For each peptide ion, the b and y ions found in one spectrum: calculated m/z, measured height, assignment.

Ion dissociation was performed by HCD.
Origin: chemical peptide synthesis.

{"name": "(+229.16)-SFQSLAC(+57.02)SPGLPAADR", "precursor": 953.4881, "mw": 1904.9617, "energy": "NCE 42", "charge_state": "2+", "peak_list": {"175.119": [999, "y1"], "290.146": [60, "y2"], "317.202": [609, "b1"], "361.183": [70, "y3"], "464.271": [330, "b2"], "529.273": [370, "y5"], "592.329": [480, "b3"], "642.357": [70, "y6"], "679.361": [569, "b4"], "699.378": [50, "y7"], "792.445": [300, "b5"], "796.431": [290, "y8"], "863.482": [290, "b6"], "883.463": [110, "y9"], "1023.513": [130, "b7"], "1043.494": [90, "y10"], "1110.545": [90, "b8"], "1114.531": [140, "y11"], "1227.615": [60, "y12"], "1264.619": [40, "b10"], "1314.647": [90, "y13"], "1377.703": [10, "b11"], "1442.706": [20, "y14"], "1589.774": [20, "y15"]}}

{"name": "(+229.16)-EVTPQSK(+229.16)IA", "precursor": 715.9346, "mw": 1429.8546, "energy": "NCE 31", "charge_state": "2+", "peak_list": {"359.213": [444, "b1"], "458.281": [444, "b2"], "559.329": [666, "b3"], "614.869": [555, "b7(2+)"], "647.429": [111, "y4"], "671.411": [666, "b8(2+)"], "872.540": [999, "y6"], "973.588": [333, "y7"], "1072.656": [333, "y8"]}}

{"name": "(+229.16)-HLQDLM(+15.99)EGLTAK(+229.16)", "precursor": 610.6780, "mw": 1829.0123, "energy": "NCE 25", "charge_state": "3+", "peak_list": {"274.684": [50, "y3(2+)"], "304.690": [20, "b3(2+)"], "362.203": [250, "b4(2+)"], "367.229": [30, "b1"], "376.276": [350, "y1"], "418.745": [260, "b5(2+)"], "447.313": [559, "y2"], "480.313": [60, "b2"], "492.263": [470, "b6(2+)"], "497.776": [40, "y7(2+)"], "548.361": [999, "y3"], "556.784": [290, "b7(2+)"], "585.295": [839, "b8(2+)"], "608.372": [90, "b3"], "641.837": [90, "b9(2+)"], "661.445": [190, "y4"], "692.361": [90, "b10(2+)"], "718.466": [340, "y5"], "723.399": [190, "b4"], "836.483": [240, "b5"], "847.509": [170, "y6"], "983.518": [60, "b6"], "994.544": [30, "y7"], "1112.561": [30, "b7"], "1169.582": [70, "b8"], "1282.666": [20, "b9"]}}

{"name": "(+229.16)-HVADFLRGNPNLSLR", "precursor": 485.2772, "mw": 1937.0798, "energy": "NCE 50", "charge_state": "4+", "peak_list": {"175.119": [519, "y1"], "184.118": [140, "b1(2+)"], "233.652": [30, "b2(2+)"], "269.171": [10, "b3(2+)"], "288.203": [100, "y2"], "326.684": [60, "b4(2+)"], "367.229": [999, "b1"], "375.235": [190, "y3"], "466.298": [130, "b2"], "488.319": [90, "y4"], "534.811": [10, "b7(2+)"], "537.335": [40, "b3"], "563.322": [10, "b8(2+)"], "602.362": [50, "y5"], "620.343": [70, "b9(2+)"], "643.870": [10, "y11(2+)"], "652.362": [190, "b4"], "699.415": [50, "y6"], "799.430": [70, "b5"], "870.479": [60, "y8"]}}

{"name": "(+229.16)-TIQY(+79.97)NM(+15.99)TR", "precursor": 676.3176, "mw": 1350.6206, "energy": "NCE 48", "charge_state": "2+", "peak_list": {"175.119": [999, "y1"], "276.167": [420, "y2"], "331.218": [779, "b1"], "444.302": [569, "b2"], "572.361": [629, "b3"], "815.390": [110, "b4"], "929.433": [80, "b5"]}}

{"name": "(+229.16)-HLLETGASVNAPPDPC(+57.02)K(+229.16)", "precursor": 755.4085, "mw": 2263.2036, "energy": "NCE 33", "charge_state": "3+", "peak_list": {"317.183": [130, "y3(2+)"], "361.724": [30, "b4(2+)"], "367.229": [50, "b1"], "374.697": [20, "y4(2+)"], "376.276": [80, "y1"], "412.247": [40, "b5(2+)"], "423.223": [70, "y5(2+)"], "440.758": [140, "b6(2+)"], "471.749": [999, "y6(2+)"], "476.277": [110, "b7(2+)"], "480.313": [70, "b2"], "507.268": [20, "y7(2+)"], "519.793": [90, "b8(2+)"], "536.306": [30, "y2"], "593.397": [80, "b3"], "626.348": [70, "b10(2+)"], "633.359": [539, "y3"], "661.867": [190, "b11(2+)"], "722.440": [110, "b4"], "748.386": [60, "y4"], "823.488": [40, "b5"], "845.439": [160, "y5"], "880.509": [40, "b6"], "942.492": [310, "y6"], "951.546": [70, "b7"], "1013.529": [20, "y7"], "1038.578": [50, "b8"], "1127.572": [20, "y8"], "1137.646": [20, "b9"], "1251.689": [60, "b10"], "1322.727": [70, "b11"]}}

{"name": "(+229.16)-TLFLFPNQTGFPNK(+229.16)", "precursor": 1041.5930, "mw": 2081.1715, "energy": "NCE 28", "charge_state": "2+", "peak_list": {"331.218": [100, "b1"], "376.276": [100, "y1"], "444.302": [210, "b2"], "587.371": [659, "y3"], "591.370": [370, "b3"], "616.335": [50, "y9(2+)"], "689.869": [60, "y10(2+)"], "704.454": [629, "b4"], "734.440": [50, "y4"], "791.461": [140, "y5"], "851.523": [999, "b5"], "892.509": [120, "y6"], "948.576": [10, "b6"], "1020.568": [40, "y7"], "1062.619": [30, "b7"], "1134.610": [40, "y8"], "1190.677": [30, "b8"], "1231.663": [889, "y9"], "1291.725": [60, "b9"], "1348.746": [50, "b10"], "1378.732": [250, "y10"], "1491.816": [80, "y11"], "1495.815": [140, "b11"], "1638.884": [50, "y12"], "1751.968": [20, "y13"]}}

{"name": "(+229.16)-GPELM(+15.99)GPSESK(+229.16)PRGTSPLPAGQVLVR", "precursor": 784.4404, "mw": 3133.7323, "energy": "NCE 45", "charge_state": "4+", "peak_list": {"175.119": [569, "y1"], "274.187": [70, "y2"], "287.192": [320, "b1"], "384.244": [50, "b2"], "387.271": [90, "y3"], "420.259": [60, "y8(2+)"], "484.288": [10, "y14(3+)"], "486.340": [70, "y4"], "513.287": [929, "b3"], "614.398": [40, "y5"], "626.371": [480, "b4"], "635.725": [10, "y16(3+)"], "664.735": [40, "y17(3+)"], "671.420": [310, "y6"], "696.038": [10, "b16(3+)"], "707.750": [20, "y18(3+)"], "742.457": [380, "y7"], "766.084": [30, "b18(3+)"], "769.111": [70, "y20(3+)"], "774.454": [110, "y15(2+)"], "788.118": [40, "y21(3+)"], "794.426": [30, "b11(2+)"], "830.428": [40, "b6"], "839.510": [999, "y8"], "949.514": [20, "b14(2+)"], "952.594": [80, "y9"], "953.083": [20, "y16(2+)"], "954.525": [20, "b24(3+)"], "996.599": [90, "y17(2+)"], "1014.513": [20, "b8"], "1049.647": [220, "y10"], "1061.121": [30, "y18(2+)"], "1104.637": [60, "y19(2+)"], "1136.679": [90, "y11"], "1148.622": [20, "b18(2+)"], "1153.163": [70, "y20(2+)"], "1181.674": [120, "y21(2+)"], "1237.726": [50, "y12"], "1294.748": [110, "y13"]}}

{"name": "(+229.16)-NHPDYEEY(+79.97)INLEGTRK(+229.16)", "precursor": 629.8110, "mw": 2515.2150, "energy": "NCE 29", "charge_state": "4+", "peak_list": {"241.140": [50, "b2(2+)"], "344.213": [100, "b1"], "345.727": [200, "y4(2+)"], "347.180": [719, "b4(2+)"], "376.276": [40, "y1"], "410.248": [50, "y5(2+)"], "428.711": [210, "b5(2+)"], "466.790": [50, "y6(2+)"], "481.272": [889, "b2"], "493.232": [340, "b6(2+)"], "511.262": [30, "y10(3+)"], "523.811": [160, "y7(2+)"], "554.276": [20, "y11(3+)"], "557.754": [150, "b7(2+)"], "580.353": [190, "y8(2+)"], "608.631": [60, "y12(3+)"], "679.324": [999, "y14(3+)"], "693.352": [70, "b4"], "701.868": [230, "y9(2+)"], "714.323": [10, "b15(3+)"], "735.811": [20, "b9(2+)"], "766.390": [240, "y10(2+)"], "792.832": [30, "b10(2+)"], "830.911": [90, "y11(2+)"], "856.415": [20, "b5"], "912.443": [240, "y12(2+)"], "969.956": [60, "y13(2+)"], "985.458": [20, "b6"], "1018.482": [20, "y14(2+)"]}}

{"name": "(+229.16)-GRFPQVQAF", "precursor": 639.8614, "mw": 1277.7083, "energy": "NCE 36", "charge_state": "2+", "peak_list": {"166.086": [300, "y1"], "237.123": [110, "y2"], "287.192": [40, "b1"], "344.211": [160, "b4(2+)"], "365.182": [40, "y3"], "408.240": [450, "b5(2+)"], "443.293": [140, "b2"], "457.774": [250, "b6(2+)"], "521.803": [999, "b7(2+)"], "557.322": [180, "b8(2+)"], "590.361": [60, "b3"], "687.414": [90, "b4"], "815.473": [230, "b5"], "914.541": [210, "b6"], "992.531": [20, "y8"], "1042.599": [120, "b7"]}}

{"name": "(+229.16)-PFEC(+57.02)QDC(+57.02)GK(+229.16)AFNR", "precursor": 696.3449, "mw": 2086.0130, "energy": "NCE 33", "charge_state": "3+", "peak_list": {"175.119": [210, "y1"], "289.162": [40, "y2"], "432.766": [20, "y5(2+)"], "436.230": [40, "y3"], "461.277": [50, "y6(2+)"], "474.291": [80, "b2"], "507.267": [50, "y4"], "541.292": [999, "y7(2+)"], "598.806": [40, "y8(2+)"], "603.334": [170, "b3"], "662.835": [20, "y9(2+)"], "742.850": [150, "y10(2+)"], "763.365": [40, "b4"], "790.884": [80, "b9(2+)"], "807.372": [40, "y11(2+)"], "826.402": [80, "b10(2+)"], "880.906": [40, "y12(2+)"], "891.423": [30, "b5"], "899.936": [50, "b11(2+)"], "956.958": [180, "b12(2+)"], "1006.450": [220, "b6"], "1081.577": [20, "y7"]}}

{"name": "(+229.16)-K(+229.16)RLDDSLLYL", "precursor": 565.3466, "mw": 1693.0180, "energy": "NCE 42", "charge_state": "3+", "peak_list": {"132.102": [170, "y1"], "295.165": [220, "y2"], "372.268": [40, "b2(2+)"], "428.810": [20, "b3(2+)"], "486.324": [290, "b4(2+)"], "543.837": [999, "b5(2+)"], "587.353": [689, "b6(2+)"], "643.895": [529, "b7(2+)"], "700.437": [150, "b8(2+)"], "1086.667": [20, "b5"], "1173.699": [10, "b6"], "1286.783": [20, "b7"]}}

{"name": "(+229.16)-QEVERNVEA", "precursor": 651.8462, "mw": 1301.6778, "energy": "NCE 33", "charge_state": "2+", "peak_list": {"219.098": [20, "y2"], "358.229": [210, "b1"], "436.245": [310, "b5(2+)"], "487.271": [230, "b2"], "493.267": [270, "b6(2+)"], "542.801": [230, "b7(2+)"], "586.340": [170, "b3"], "588.310": [170, "y5"], "607.322": [999, "b8(2+)"], "715.382": [240, "b4"], "717.353": [40, "y6"], "816.421": [180, "y7"], "945.464": [170, "y8"]}}